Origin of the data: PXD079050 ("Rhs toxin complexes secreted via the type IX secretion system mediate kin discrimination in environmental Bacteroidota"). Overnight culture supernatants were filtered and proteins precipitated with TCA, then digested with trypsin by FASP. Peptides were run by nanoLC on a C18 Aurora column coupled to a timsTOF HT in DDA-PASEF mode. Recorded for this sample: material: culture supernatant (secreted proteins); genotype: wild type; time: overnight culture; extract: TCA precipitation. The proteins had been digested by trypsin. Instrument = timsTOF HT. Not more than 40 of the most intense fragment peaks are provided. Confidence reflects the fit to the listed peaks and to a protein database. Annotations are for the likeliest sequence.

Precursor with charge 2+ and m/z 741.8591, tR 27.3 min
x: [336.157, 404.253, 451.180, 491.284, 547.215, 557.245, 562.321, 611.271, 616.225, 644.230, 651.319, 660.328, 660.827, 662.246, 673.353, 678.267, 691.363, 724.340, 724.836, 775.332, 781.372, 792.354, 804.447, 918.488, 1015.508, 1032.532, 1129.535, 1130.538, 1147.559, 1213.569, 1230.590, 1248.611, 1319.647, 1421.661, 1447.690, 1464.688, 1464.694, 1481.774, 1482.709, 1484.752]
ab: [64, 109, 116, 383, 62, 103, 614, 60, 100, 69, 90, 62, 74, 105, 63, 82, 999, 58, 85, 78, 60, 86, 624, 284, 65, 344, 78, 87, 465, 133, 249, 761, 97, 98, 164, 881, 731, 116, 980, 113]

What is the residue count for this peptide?
Its length is 14 residues.

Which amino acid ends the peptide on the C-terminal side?
Residue: lysine (K).

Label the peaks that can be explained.
336.16 = b3, 404.25 = y4, 451.18 = b4, 491.28 = y5, 547.22 = b5-H2O, 562.32 = y6, 651.32 = y13-H2O++, 660.33 = y13++, 660.83 = y13++ iso1, 662.25 = b6-NH3, 673.35 = y7-H2O, 691.36 = y7, 775.33 = b7-NH3, 792.35 = b7, 804.45 = y8, 918.49 = y9, 1015.51 = y10-NH3, 1032.53 = y10, 1130.54 = y11-NH3, 1147.56 = y11, 1230.59 = y12-H2O, 1248.61 = y12, 1319.65 = y13, 1482.71 = parent

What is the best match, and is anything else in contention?
YATDNNLEASGISK
ID confidence: firm, 99%

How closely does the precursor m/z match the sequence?
Theory gives m/z 741.8572; the error is then +2.6 ppm.

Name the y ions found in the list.
y4, y5, y6, y7, y8, y9, y10, y11, y12 and y13.